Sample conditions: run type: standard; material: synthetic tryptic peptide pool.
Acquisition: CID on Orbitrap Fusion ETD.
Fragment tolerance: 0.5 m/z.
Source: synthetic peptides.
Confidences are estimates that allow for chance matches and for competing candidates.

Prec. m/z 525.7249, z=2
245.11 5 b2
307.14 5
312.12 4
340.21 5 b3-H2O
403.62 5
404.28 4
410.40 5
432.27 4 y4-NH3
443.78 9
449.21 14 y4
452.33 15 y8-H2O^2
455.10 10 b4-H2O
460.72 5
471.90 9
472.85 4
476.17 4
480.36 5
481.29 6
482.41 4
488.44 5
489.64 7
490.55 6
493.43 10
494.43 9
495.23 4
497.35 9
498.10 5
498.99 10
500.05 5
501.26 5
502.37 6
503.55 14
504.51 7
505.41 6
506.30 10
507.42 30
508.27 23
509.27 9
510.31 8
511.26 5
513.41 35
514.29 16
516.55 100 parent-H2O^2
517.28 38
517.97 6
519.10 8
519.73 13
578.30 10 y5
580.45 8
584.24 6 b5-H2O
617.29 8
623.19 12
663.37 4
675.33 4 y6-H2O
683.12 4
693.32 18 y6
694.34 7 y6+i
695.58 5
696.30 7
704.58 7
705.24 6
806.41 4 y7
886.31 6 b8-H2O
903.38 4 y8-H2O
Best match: EDIDEC[Carbamidomethyl]AAK 99%
Modified residues: carbamidomethylation on C6; Chemical formula: C41H67N11O19S; Precursor error: +1.6 ppm; Bonds covered: 4 of 8; Cleavage: one end was not made by the enzyme; Order taken from the database: E1-D2, C6-K9